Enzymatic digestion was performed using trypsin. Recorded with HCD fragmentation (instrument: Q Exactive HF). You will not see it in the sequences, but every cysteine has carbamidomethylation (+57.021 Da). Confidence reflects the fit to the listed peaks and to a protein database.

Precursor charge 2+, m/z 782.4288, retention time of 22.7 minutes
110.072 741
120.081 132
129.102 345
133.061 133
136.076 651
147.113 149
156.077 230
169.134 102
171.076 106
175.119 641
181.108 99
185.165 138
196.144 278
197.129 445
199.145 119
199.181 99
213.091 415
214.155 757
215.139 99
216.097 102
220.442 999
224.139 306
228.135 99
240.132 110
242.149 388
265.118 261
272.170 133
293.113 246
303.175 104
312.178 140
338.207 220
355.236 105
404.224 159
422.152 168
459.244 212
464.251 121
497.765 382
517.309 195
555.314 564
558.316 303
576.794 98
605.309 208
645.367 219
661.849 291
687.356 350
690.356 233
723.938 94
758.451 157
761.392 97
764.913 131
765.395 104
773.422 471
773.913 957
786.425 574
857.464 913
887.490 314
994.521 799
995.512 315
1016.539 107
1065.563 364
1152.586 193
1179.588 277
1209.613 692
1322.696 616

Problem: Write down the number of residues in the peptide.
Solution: A total of 14 residues.

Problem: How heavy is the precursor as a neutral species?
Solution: 1562.843 Da, found by subtracting 1.00728 from the m/z and multiplying the difference by 2.

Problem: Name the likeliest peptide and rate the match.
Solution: QLLGSAHAVEVFHR (confidence 90%)

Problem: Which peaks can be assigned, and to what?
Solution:
110.07  immonium H
120.08  immonium F
175.12  y1
214.16  a2
216.10  int(GSA)
224.14  b2-H2O
242.15  b2
312.18  y2
338.21  b3-NH3
355.24  b3
459.24  y3
497.77  y8++
558.32  y4
576.79  y10++
605.31  y11++
661.85  y12++
687.36  y5
690.36  b7-NH3
761.39  b8-NH3
773.42  precursor-H2O++
773.91  precursor-NH3++
786.43  y6
857.46  y7
994.52  y8
1065.56  y9
1152.59  y10
1209.61  y11
1322.70  y12

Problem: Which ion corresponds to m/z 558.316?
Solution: What appears at m/z 558.316 is y4, namely the last 4 residues (VFHR), charge 1+.

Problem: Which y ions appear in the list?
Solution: y1, y2, y3, y4, y5, y6, y7, y8, y9, y10, y11 and y12.